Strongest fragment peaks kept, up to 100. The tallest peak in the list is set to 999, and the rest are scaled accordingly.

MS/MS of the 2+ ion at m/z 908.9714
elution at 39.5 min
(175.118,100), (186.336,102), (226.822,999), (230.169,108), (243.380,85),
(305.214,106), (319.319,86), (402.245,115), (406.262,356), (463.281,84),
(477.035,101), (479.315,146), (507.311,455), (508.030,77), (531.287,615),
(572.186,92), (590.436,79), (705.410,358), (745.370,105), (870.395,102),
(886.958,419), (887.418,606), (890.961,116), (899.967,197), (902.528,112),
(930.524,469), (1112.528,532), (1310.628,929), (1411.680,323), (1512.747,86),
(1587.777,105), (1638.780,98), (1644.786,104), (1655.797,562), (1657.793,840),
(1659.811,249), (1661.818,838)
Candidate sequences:
1. (tmtpro)-TTPTPQPGSDEINR | 99%
Modifications: a TMTpro tag on the N-terminus
Intensity explained: 51%
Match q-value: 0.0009
Measured neutral mass: 1815.928 Da
Order not fixed by the main ion series: P3-T4, P5-Q6, P7-D10, I12-N13
Peak assignments: y1 175.118, whole tag 305.214, y3 402.245, b1 406.262, a2 479.315, b2 507.311, y4 531.287, b4 705.410, y8-NH3 870.395, y8 887.418, precursor-H2O²⁺ 899.967, a6 902.528, b6 930.524, y10 1112.528, y12 1310.628, y13 1411.680

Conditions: Digestion protease: trypsin. Acquired on Orbitrap Fusion Lumos.